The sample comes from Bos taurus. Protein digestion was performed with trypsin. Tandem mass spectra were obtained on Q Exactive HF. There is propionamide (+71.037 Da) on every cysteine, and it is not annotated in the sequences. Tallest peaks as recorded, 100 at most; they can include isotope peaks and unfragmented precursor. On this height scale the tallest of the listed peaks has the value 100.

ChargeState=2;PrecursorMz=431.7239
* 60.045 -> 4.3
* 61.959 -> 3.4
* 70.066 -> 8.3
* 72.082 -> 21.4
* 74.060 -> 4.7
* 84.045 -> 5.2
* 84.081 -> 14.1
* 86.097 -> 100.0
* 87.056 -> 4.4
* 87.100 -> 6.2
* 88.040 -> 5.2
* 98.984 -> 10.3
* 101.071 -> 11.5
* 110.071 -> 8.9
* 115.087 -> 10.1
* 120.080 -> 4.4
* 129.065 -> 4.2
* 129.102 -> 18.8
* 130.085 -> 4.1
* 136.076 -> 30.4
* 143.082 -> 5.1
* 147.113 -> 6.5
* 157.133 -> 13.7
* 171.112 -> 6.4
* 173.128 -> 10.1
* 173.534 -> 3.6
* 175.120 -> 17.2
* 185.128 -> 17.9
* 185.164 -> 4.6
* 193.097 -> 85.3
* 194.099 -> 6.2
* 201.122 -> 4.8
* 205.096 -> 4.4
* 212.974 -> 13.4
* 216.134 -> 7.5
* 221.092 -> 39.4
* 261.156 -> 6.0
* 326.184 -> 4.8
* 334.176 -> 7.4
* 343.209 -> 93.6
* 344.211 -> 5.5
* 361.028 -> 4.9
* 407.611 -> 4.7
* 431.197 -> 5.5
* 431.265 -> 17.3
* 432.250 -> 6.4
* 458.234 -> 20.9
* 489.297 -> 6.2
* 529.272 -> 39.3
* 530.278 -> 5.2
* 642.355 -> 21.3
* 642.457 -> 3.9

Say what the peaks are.
| m/z | ion |
|---|---|
| 175.120 | y1 |
| 343.209 | y3 |
| 458.234 | y4 |
| 529.272 | y5 |
| 642.355 | y6 |
| 221.092 | b2 |
| 334.176 | b3 |
| 326.184 | y3-17 |
| 193.097 | a2 |
| 157.133 | internal-LA-28 |
| 185.128 | internal-LA |
| 70.066 | imm P |
| 86.097 | imm L/I |
| 88.040 | imm D |
| 136.076 | imm Y |
| 87.100 | imm L/I isotope |
| 194.099 | a2 isotope |
| 344.211 | y3 isotope |
| 530.278 | y5 isotope |

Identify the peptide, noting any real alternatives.
1. GYLADPAR	high

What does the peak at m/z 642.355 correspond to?
The peak at m/z 642.355 is assigned to y6, which represents the last 6 residues (LADPAR), charge 1+.

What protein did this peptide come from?
Large ribosomal subunit protein uL15m (MRPL15, Q0VC21), residues 222 to 229.